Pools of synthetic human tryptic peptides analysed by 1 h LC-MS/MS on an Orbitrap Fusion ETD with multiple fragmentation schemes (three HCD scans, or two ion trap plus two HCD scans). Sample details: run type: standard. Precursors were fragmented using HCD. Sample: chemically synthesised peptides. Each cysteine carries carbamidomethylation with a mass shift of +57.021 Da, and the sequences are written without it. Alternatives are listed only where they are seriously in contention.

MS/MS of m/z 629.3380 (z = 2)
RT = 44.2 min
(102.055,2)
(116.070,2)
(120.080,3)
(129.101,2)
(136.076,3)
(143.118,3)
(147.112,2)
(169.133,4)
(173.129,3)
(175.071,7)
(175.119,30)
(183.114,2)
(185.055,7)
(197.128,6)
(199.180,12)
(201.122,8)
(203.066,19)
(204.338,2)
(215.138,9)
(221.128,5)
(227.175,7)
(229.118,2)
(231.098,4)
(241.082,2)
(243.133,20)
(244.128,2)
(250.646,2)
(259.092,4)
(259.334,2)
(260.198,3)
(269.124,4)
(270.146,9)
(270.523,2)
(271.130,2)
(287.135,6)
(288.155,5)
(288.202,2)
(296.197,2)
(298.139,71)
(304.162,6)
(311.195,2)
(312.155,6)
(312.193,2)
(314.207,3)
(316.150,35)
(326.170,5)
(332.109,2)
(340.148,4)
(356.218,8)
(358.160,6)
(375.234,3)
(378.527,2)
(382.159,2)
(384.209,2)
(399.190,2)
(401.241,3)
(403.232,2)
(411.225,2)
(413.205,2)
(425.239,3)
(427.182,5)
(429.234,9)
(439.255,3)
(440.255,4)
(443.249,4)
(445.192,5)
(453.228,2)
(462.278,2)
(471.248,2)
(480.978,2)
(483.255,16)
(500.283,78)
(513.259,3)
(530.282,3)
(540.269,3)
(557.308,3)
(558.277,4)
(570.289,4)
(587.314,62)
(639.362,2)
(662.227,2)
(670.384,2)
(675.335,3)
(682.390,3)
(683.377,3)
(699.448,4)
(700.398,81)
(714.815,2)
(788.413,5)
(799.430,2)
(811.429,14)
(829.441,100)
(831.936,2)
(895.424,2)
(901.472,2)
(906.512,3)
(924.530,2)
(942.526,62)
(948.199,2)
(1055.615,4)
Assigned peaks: 175.119 [y1 +R]; 304.162 [y2 +E]; 403.232 [y3 +V]; 500.283 [y4 +P]; 587.314 [y5 +S]; 700.398 [y6 +L]; 829.441 [y7 +E]; 942.526 [y8 +L]; 1055.615 [y9 +L]; 203.066 [b2 +DS]; 316.150 [b3 +L]; 429.234 [b4 +L]; 558.277 [b5 +E]; 287.135 [y2-NH3]; 483.255 [y4-NH3]; 570.289 [y5-NH3]; 682.390 [y6-H2O]; 683.377 [y6-NH3]; 811.429 [y7-H2O]; 185.055 [b2-H2O]; 298.139 [b3-H2O]; 411.225 [b4-H2O]; 540.269 [b5-H2O]; 175.071 [a2]; 288.155 [a3]; 401.241 [a4]; 530.282 [a5]; 169.133 [internal-PV-CO]; 173.129 [internal-SL-CO]; 183.114 [internal-SL-H2O]; 197.128 [internal-PV]; 199.180 [internal-LL-CO]; 201.122 [internal-SL]; 215.138 [internal-LE-CO]; 227.175 [internal-LL]; 229.118 [internal-VE]; 243.133 [internal-LE]; 296.197 [internal-SLL-H2O]; 314.207 [internal-SLL]; 326.170 [internal-PVE]; 356.218 [internal-LLE]; 413.205 [internal-SPVE]; 443.249 [internal-SLLE]; 102.055 [imm E]
Shortlist:
* DSLLELSPVER (99%)
Modifications: none | Chemical formula: C54H92N14O20 | Error: +0.2 ppm | Bond coverage: 9 of 10 | Precursor neutral mass: 1256.661 Da | Stretches of unproven order: D1-S2